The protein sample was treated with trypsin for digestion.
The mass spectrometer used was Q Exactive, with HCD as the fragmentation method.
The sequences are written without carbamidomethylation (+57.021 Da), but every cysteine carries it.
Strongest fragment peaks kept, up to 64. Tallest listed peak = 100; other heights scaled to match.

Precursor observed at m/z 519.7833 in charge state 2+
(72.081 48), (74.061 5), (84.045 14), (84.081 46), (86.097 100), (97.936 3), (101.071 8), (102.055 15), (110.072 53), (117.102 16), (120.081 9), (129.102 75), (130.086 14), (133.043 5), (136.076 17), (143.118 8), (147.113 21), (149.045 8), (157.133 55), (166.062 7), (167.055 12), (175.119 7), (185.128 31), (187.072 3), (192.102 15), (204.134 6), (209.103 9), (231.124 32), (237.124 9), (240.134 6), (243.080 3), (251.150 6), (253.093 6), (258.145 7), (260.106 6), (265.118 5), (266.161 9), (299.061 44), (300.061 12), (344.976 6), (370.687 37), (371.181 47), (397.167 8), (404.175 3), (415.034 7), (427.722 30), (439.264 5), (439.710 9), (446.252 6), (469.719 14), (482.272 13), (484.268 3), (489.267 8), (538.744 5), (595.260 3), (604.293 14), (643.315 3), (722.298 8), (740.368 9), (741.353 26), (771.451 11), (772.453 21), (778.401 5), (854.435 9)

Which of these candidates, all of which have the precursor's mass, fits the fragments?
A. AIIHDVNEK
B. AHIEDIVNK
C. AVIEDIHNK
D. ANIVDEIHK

It is A, AIIHDVNEK.

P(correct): 99%
Fragment assignments:
Imm-L/I	86.10
y1-H2O	129.10
a2	157.13
Imm-H	110.07
Imm-V	72.08
y6(2+)	371.18
Imm-K-NH3	84.08
b2	185.13
y7(2+)	427.72
y6	741.35
y1	147.11
Imm-E	102.06
y5	604.29
y1-NH3	130.09
Imm-E-H2O	84.05
y7	854.44
y4	489.27
y2-H2O	258.15
internal-HD	253.09
internal-IH	251.15
y8(2+)	484.27